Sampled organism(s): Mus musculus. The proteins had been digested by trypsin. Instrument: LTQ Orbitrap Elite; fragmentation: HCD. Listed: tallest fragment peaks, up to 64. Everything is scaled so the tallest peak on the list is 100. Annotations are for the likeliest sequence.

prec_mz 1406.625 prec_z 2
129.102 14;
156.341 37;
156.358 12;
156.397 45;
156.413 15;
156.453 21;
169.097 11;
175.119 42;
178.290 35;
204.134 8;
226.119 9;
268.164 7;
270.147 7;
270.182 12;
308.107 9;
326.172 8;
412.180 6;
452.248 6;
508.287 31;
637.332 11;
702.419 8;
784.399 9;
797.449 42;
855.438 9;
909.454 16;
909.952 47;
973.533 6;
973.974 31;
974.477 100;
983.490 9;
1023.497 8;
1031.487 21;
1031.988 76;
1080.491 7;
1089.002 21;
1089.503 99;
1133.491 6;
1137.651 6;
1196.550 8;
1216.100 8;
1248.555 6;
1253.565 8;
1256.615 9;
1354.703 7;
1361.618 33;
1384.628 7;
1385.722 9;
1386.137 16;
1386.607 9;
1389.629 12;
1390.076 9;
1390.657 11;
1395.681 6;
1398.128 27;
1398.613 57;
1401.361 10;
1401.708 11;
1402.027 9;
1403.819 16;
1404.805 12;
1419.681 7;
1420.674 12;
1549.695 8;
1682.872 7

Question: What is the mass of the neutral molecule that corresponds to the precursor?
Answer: Take the m/z, subtract 1.00728, multiply what remains by 2, and you get 2811.235 Da.

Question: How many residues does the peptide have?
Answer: It contains 22 residues.

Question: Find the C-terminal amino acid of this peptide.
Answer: That is arginine (R).

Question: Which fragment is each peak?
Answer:
175.12	y1
508.29	y4
637.33	y5
784.40	y6
855.44	y7
983.49	y8
1256.62	y10
1419.68	y11
909.45	y14++
973.97	y15++
1031.49	y16++
1089.00	y17++
308.11	b2
1080.49	y17-NH3++
1420.67	y11 iso1

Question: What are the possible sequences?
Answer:
1. FC(+57.02)NVDDDELREYC(+57.02)IQAFESFVR | 0.99

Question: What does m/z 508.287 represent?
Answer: The identity of the m/z 508.287 peak is y4: the last 4 residues (SFVR), charge 1+.

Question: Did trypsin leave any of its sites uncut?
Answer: 1 skipped, after R10.

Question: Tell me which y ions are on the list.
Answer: y1, y4, y5, y6, y7, y8, y10, y11, y14, y15, y16 and y17.